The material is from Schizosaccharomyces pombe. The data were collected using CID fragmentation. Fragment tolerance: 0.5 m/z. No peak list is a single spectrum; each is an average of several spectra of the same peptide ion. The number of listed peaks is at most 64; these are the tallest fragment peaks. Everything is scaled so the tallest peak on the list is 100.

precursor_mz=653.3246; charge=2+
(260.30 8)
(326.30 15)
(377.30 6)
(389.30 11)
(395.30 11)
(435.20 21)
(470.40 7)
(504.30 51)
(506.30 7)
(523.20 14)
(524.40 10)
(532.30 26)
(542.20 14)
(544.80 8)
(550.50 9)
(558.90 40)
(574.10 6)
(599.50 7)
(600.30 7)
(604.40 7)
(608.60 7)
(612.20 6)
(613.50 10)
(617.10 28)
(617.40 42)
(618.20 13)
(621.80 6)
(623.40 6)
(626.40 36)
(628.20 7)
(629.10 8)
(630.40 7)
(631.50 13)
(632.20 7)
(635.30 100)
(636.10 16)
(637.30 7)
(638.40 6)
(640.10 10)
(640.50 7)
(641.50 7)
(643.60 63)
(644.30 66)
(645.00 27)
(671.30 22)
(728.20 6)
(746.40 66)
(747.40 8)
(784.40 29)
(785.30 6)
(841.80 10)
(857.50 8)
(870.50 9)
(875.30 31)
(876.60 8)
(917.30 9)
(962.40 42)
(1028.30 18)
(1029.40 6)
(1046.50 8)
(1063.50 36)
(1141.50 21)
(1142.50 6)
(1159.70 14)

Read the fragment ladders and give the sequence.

Given a precursor m/z of 653.3246 and a charge of 2+, the neutral mass equals 1304.635 Da.

y-ion series, C-terminus onward, starting at 19.018 (water plus a proton):
y2 260.30: +241.28 = possibly K/Q + L/I (order not shown)
y3 389.30: +129.00 = E
y4 504.30: +115.00 = D
y5 617.40: +113.10 = L/I
y6 746.40: +129.00 = E
y7 875.30: +128.90 = E
y8 962.40: +87.10 = S
y9 1063.50: +101.10 = T
Taking the last y ion from MH+ leaves 242.14 = possibly E + L/I, or K/Q + N (order not shown)

Stepping through the b ions from the N-terminus, beginning from a proton (1.007):
b(n) 917.30: +916.29 = residues not identified by this step
b(n) 1046.50: +129.20 = E
Delta (MH+ - H2O - last b): 241.13 = possibly K/Q + L/I (order not shown)

Together the steps give <gap 242.14>TSEELDE<gap 241.28>, with each open stretch written as its mass. Leu and Ile weigh the same, so both are written L.

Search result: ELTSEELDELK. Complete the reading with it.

Gap 242.14 -> EL (242.127)
Gap 241.28 -> LK (241.179)
Its calculated mass is 1304.635 Da, and the precursor gives 1304.635.

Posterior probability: 99%
Fragment matches:
y2	260.30
y3	389.30
y4	504.30
y5	617.40
y6	746.40
y7	875.30
y8	962.40
y9	1063.50
b8	917.30
b9	1046.50
y5-H2O	599.50
y5-NH3	600.30
y7-H2O	857.50
b3-H2O	326.30
b5-H2O	542.20
b6-H2O	671.30
b7-H2O	784.40
b9-H2O	1028.30
b10-H2O	1141.50
y9(2+) or a5	532.30
b10 or y10-NH3	1159.70
p-H2O(2+)	644.30
y6 M+1	747.40
b7-H2O M+1	785.30
b9-H2O M+1	1029.40
b10-H2O M+1	1142.50